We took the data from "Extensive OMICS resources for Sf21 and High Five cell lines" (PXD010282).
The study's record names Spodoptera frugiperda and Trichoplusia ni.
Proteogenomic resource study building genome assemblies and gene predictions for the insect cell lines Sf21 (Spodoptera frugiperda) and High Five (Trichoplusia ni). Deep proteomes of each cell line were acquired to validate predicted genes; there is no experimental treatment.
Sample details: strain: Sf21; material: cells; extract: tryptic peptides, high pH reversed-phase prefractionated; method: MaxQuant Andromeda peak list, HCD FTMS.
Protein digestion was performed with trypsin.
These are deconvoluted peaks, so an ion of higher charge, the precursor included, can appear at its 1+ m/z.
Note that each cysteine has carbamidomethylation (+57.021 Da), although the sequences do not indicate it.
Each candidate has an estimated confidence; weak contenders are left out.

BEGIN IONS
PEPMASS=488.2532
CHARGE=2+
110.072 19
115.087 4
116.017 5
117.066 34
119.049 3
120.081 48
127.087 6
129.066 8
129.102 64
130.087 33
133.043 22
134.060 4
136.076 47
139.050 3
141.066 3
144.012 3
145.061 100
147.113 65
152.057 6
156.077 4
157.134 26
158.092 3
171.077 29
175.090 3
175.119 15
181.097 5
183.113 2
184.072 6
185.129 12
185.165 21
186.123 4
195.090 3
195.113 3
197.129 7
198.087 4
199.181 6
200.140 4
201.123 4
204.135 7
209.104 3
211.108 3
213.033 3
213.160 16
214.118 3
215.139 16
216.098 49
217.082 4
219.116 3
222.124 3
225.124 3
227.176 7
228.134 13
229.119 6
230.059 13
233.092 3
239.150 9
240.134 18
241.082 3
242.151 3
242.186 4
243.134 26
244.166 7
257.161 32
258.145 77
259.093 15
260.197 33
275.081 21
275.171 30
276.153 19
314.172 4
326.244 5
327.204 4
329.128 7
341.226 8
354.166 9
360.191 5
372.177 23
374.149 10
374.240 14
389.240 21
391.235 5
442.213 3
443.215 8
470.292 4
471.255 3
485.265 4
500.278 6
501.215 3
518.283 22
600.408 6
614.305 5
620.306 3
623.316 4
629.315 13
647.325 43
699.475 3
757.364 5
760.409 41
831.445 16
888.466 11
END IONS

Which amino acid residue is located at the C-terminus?
Lysine, written K.

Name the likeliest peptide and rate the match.
1. SGALEELEK, very high

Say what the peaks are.
117.066 a2, 129.102 y1-18, 130.087 y1-17, 145.061 b2, 147.113 y1, 198.087 b3-18, 216.098 b3, 242.151 internal GAL, 258.145 y2-18, 276.153 y2, 314.172 internal ALE, 354.166 internal LEE-18, 372.177 internal LEE, 389.240 y3, 443.215 internal ALEE, 518.283 y4, 629.315 y5-18, 647.325 y5, 760.409 y6, 831.445 y7, 888.466 y8

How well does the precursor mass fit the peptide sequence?
The calculated m/z is 488.2533, so the error is -0.2 ppm.

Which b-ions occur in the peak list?
b2 and b3.

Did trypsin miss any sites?
None present.

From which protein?
Mothers against decapentaplegic homolog (LOC118279647, A0A2H1VIR2, Spodoptera frugiperda), residues 44 to 52 (other genes whose proteins hold it: 1).